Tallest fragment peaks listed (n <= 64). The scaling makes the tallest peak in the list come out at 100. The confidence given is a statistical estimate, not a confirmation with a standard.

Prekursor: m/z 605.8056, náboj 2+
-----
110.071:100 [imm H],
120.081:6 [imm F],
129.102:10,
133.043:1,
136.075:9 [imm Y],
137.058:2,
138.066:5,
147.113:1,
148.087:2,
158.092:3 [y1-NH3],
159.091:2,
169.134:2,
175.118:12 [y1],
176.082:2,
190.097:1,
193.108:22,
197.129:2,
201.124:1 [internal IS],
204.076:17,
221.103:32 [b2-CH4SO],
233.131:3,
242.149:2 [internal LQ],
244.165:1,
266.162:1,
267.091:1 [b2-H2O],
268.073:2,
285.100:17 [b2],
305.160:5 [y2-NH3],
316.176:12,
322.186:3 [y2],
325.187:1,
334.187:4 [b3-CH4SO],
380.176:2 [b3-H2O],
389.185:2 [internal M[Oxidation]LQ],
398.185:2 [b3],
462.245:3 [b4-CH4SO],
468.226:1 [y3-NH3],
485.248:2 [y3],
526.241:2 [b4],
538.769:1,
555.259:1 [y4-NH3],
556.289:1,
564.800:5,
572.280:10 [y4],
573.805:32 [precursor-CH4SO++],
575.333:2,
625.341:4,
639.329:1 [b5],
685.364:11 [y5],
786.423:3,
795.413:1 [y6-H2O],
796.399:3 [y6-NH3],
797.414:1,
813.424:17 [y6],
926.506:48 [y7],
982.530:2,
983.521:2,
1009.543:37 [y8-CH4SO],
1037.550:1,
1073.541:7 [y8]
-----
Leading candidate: HM[Oxidation]LQISYFR
Certainty: 0.99
Monoisotopic mass: 1209.5965 Da
Precursor mass error: +0.2 ppm
Intensity explained: 77%
Protein match: Endothelial protein C receptor (PROCR, Q9UNN8)
Taxon: Homo sapiens

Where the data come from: The origin of the sample is Homo sapiens. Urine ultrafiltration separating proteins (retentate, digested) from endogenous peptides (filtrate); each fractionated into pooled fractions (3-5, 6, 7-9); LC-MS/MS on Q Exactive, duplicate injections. Sample conditions: material: urine; clinical group: healthy; extract: protein fraction (ultrafiltration retentate, digested); fraction: fraction 7-9; method: LC-MS/MS, Q Exactive. Precursor fragmentation: HCD.